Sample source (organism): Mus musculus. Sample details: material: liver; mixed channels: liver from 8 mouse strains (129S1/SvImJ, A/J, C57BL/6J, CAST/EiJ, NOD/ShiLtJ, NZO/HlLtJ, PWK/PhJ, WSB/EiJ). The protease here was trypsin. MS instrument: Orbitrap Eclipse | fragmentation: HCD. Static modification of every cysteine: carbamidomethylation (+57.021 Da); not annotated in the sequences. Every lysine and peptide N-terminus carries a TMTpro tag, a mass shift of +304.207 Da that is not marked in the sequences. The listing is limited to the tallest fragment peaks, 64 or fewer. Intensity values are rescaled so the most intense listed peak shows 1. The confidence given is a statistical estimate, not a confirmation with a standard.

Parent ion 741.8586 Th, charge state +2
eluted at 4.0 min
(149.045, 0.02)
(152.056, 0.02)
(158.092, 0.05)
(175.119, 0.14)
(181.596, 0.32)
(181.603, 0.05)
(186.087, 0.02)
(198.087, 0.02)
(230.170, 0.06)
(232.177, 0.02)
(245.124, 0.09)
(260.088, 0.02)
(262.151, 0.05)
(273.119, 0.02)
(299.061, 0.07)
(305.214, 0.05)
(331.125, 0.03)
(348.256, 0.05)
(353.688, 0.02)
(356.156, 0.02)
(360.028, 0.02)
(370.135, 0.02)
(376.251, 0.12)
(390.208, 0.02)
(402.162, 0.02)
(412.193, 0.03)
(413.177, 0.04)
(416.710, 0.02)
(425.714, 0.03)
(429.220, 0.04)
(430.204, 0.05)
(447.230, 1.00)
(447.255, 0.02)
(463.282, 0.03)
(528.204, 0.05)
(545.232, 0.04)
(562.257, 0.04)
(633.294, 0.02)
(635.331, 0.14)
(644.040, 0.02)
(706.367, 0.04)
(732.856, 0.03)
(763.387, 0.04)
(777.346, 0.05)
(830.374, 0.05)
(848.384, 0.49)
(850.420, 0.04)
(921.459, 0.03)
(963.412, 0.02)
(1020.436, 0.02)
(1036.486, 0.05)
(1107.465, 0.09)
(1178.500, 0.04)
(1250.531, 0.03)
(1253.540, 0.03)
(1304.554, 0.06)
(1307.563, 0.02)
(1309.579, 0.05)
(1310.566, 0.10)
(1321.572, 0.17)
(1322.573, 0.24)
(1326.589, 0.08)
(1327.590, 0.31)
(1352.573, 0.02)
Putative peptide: ASGDAGSADGQSR
Certainty: firm, 99%
Lower-ranked matches: none found
Modifications: only the fixed ones
Elemental formula: C51[13C]7H96N18[15N]2O25
Precursor mass error: -0.3 ppm
Share of listed intensity explained: 60%
Backbone bonds with an ion: 12 of 12
Observed mass: 1481.703 Da
Order not shown by the fragments: none
Labelled peaks:
(149.045, 0.02) unknown
(152.056, 0.02) unknown
(158.092, 0.05) y1-NH3
(175.119, 0.14) y1
(181.596, 0.32) unknown
(181.603, 0.05) unknown
(186.087, 0.02) internal GQ
(198.087, 0.02) unknown
(230.170, 0.06) unknown
(232.177, 0.02) unknown
(245.124, 0.09) y2-NH3
(260.088, 0.02) internal SGD
(262.151, 0.05) y2
(273.119, 0.02) internal GQS
(299.061, 0.07) unknown
(305.214, 0.05) whole tag
(331.125, 0.03) internal SGDA
(348.256, 0.05) a1
(353.688, 0.02) unknown
(356.156, 0.02) unknown
(360.028, 0.02) unknown
(370.135, 0.02) unknown
(376.251, 0.12) b1
(390.208, 0.02) y3
(402.162, 0.02) unknown
(412.193, 0.03) unknown
(413.177, 0.04) unknown
(416.710, 0.02) unknown
(425.714, 0.03) unknown
(429.220, 0.04) y4-H2O
(430.204, 0.05) y4-NH3
(447.230, 1.00) y4
(447.255, 0.02) unknown
(463.282, 0.03) b2
(528.204, 0.05) unknown
(545.232, 0.04) y5-NH3
(562.257, 0.04) y5
(633.294, 0.02) y6
(635.331, 0.14) b4
(644.040, 0.02) unknown
(706.367, 0.04) b5
(732.856, 0.03) parent-H2O^2+
(763.387, 0.04) b6
(777.346, 0.05) y8
(830.374, 0.05) y9-H2O
(848.384, 0.49) y9
(850.420, 0.04) b7
(921.459, 0.03) b8
(963.412, 0.02) y10
(1020.436, 0.02) y11
(1036.486, 0.05) b9
(1107.465, 0.09) y12
(1178.500, 0.04) unknown
(1250.531, 0.03) unknown
(1253.540, 0.03) unknown
(1304.554, 0.06) unknown
(1307.563, 0.02) unknown
(1309.579, 0.05) unknown
(1310.566, 0.10) unknown
(1321.572, 0.17) unknown
(1322.573, 0.24) unknown
(1326.589, 0.08) unknown
(1327.590, 0.31) unknown
(1352.573, 0.02) unknown